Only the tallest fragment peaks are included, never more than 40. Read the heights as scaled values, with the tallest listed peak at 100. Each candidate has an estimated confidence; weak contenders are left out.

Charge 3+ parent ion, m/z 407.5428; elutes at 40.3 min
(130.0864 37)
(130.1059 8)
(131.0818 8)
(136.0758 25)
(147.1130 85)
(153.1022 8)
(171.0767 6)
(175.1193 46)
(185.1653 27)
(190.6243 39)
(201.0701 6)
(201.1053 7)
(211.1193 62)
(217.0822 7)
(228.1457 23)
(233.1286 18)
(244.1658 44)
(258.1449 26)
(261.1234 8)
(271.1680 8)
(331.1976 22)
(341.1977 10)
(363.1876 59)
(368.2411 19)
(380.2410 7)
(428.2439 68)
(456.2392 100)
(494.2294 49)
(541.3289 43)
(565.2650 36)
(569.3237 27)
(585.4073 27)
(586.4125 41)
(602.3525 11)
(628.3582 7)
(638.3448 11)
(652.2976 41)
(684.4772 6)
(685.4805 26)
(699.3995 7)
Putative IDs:
#1 ARPMLSAMSEK [secure]
Mods: none
Precursor error: +1.0 ppm
Explained intensity: 60%
Protein: D-tagatose-1,6-bisphosphate aldolase subunit gatY (KK1_011726, A0A151TEK4)
Species: Cajanus cajan
Neutral mass: 1219.607 Da
Order taken from the database: A1-R2, P3-M4, S9-E10
Matched peaks: y1-NH3 (130.0864), y1 (147.1130), b2-NH3 (211.1193), internal-SE (217.0822), b2 (228.1457), y2-H2O (258.1449), y3 (363.1876), a4 (428.2439), b4 (456.2392), y4 (494.2294), a5 (541.3289), y5 (565.2650), b5 (569.3237), b6-H2O (638.3448), y6 (652.2976)

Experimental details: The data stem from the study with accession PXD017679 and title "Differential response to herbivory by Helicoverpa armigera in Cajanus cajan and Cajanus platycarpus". Material from Cajanus cajan was analysed. Experimental condition: material: leaf. Proteolysis was carried out with trypsin. The instrument used was Q Exactive HF.